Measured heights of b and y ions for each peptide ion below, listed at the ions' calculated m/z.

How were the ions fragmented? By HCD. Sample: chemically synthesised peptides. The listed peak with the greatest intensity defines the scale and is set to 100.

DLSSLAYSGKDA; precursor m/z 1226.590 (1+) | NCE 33
477.230 : 100 [y5]
640.294 : 88 [y6]
587.304 : 69 [b6]
711.331 : 55 [y7]
390.198 : 49 [y4]
229.118 : 44 [b2]
333.177 : 38 [y3]
516.266 : 35 [b5]
403.182 : 30 [b4]
316.150 : 30 [b3]
1137.542 : 27 [b11]
824.415 : 13 [y8]
911.447 : 13 [y9]
998.479 : 12 [y10]
750.367 : 12 [b7]
1111.563 : 6 [y11]
837.399 : 6 [b8]
1022.515 : 3 [b10]
205.082 : 2 [y2]
894.420 : 2 [b9]

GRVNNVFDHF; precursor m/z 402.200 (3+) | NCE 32
541.284 : 100 [b5]
303.145 : 53 [y2]
565.241 : 29 [y4]
427.241 : 28 [b4]
166.086 : 27 [y1]
418.172 : 24 [y3]
214.130 : 14 [b2]
313.198 : 6 [b3]

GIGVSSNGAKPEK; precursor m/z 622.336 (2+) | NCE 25
537.283 : 100 [y11^2+]
917.469 : 99 [y9]
373.208 : 40 [y3]
1073.559 : 29 [y11]
228.134 : 25 [b3]
327.203 : 22 [b4]
830.437 : 20 [y8]
871.463 : 17 [b10]
508.772 : 16 [y10^2+]
743.405 : 13 [y7]
459.238 : 12 [y9^2+]
629.362 : 10 [y6]
171.113 : 10 [b2]
147.113 : 10 [y1]
1097.559 : 6 [b12]
501.303 : 5 [y4]
414.235 : 5 [b5]
572.340 : 3 [y5]
615.310 : 2 [b7]
593.825 : 2 [y12^2+]

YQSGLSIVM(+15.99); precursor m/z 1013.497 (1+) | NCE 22
749.383 : 100 [b7]
848.451 : 93 [b8]
722.375 : 81 [y7]
465.238 : 62 [y4]
636.299 : 42 [b6]
549.267 : 32 [b5]
265.122 : 29 [y2]
635.343 : 28 [y6]
292.129 : 12 [b2]
378.206 : 11 [y3]
578.322 : 10 [y5]
166.053 : 7 [y1]
850.434 : 5 [y8]
379.161 : 4 [b3]
436.183 : 3 [b4]

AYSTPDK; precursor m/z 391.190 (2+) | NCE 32
359.193 : 100 [y3]
547.272 : 47 [y5]
147.113 : 35 [y1]
235.108 : 13 [b2]
710.336 : 7 [y6]
460.240 : 7 [y4]

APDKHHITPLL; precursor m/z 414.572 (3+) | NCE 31
132.102 : 100 [y1]
450.738 : 60 [b8^2+]
499.264 : 25 [b9^2+]
686.337 : 15 [b6]
900.469 : 14 [b8]
169.097 : 12 [b2]
400.214 : 10 [b7^2+]
799.421 : 10 [b7]
284.124 : 9 [b3]
343.672 : 7 [b6^2+]
555.806 : 7 [b10^2+]
412.219 : 5 [b4]
245.186 : 3 [y2]

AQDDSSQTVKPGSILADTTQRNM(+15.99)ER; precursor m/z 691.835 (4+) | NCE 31
855.745 : 100 [y23^3+]
852.920 : 87 [y15^2+]
200.103 : 39 [b2]
916.968 : 30 [y16^2+]
817.403 : 24 [y22^3+]
779.061 : 21 [y21^3+]
526.251 : 18 [y8^2+]
175.119 : 14 [y1]
1017.026 : 12 [y18^2+]
750.050 : 11 [y20^3+]
619.283 : 10 [y10^2+]
611.648 : 10 [y16^3+]
966.502 : 10 [y17^2+]
675.825 : 8 [y11^2+]
568.949 : 8 [y15^3+]
678.353 : 8 [y18^3+]
721.039 : 7 [y19^3+]
315.130 : 6 [b3]
804.394 : 5 [y14^2+]
898.431 : 3 [y24^3+]
775.883 : 3 [y13^2+]
1081.055 : 3 [y19^2+]
565.240 : 2 [y4]
732.367 : 2 [y12^2+]
907.942 : 2 [b18^2+]

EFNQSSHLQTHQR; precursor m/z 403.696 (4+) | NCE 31
303.178 : 100 [y2]
541.284 : 99 [y4]
669.343 : 91 [y5]
440.236 : 79 [y3]
460.246 : 75 [y7^2+]
175.119 : 63 [y1]
782.427 : 61 [y6]
503.762 : 51 [y8^2+]
547.279 : 49 [y9^2+]
391.717 : 48 [y6^2+]
307.167 : 42 [y7^3+]
220.622 : 37 [y3^2+]
365.188 : 28 [y9^3+]
336.177 : 23 [y8^3+]
271.146 : 11 [y4^2+]
335.175 : 10 [y5^2+]
536.246 : 7 [b9^2+]
611.308 : 6 [y10^2+]

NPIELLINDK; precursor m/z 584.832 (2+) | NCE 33
844.477 : 100 [y7]
602.351 : 77 [y5]
715.435 : 58 [y6]
376.183 : 58 [y3]
489.267 : 53 [y4]
527.811 : 39 [y9^2+]
325.187 : 36 [b3]
957.562 : 36 [y8]
262.140 : 20 [y2]
567.314 : 16 [b5]
454.230 : 15 [b4]
212.103 : 15 [b2]
147.113 : 14 [y1]
680.398 : 4 [b6]
1054.614 : 2 [y9]
479.284 : 1 [y8^2+]

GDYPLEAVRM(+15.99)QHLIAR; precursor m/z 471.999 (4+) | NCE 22
517.293 : 100 [y13^3+]
571.647 : 34 [y14^3+]
472.324 : 34 [y4]
484.942 : 12 [y12^3+]
670.367 : 6 [y11^2+]
173.056 : 5 [b2]
336.119 : 3 [b3]
726.909 : 3 [y12^2+]
605.846 : 2 [y10^2+]
447.247 : 2 [y11^3+]
404.233 : 1 [y10^3+]
359.240 : 1 [y3]
570.327 : 1 [y9^2+]
775.435 : 1 [y13^2+]
520.793 : 1 [y8^2+]
609.989 : 1 [y15^3+]

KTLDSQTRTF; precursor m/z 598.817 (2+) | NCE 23
1068.532 : 100 [y9]
739.373 : 68 [y6]
967.484 : 58 [y8]
458.261 : 56 [b4]
854.400 : 35 [y7]
516.278 : 29 [b9^2+]
465.754 : 23 [b8^2+]
230.150 : 18 [b2]
343.234 : 11 [b3]
524.283 : 10 [y4]
652.341 : 9 [y5]
534.770 : 9 [y9^2+]
423.235 : 7 [y3]
673.352 : 4 [b6]
774.399 : 3 [b7]
166.086 : 2 [y1]

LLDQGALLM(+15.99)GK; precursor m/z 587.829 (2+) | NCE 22
948.482 : 100 [y9]
227.175 : 63 [b2]
705.396 : 51 [y7]
474.745 : 27 [y9^2+]
342.202 : 23 [b3]
577.338 : 22 [y5]
464.254 : 20 [y4]
351.170 : 19 [y3]
531.287 : 19 [y10^2+]
833.455 : 18 [y8]
470.261 : 16 [b4]
204.134 : 14 [y2]
648.375 : 12 [y6]
598.320 : 9 [b6]
711.404 : 7 [b7]
1061.566 : 6 [y10]
824.488 : 5 [b8]
527.282 : 5 [b5]
971.523 : 5 [b9]
417.231 : 4 [y8^2+]
147.113 : 1 [y1]
1028.544 : 1 [b10]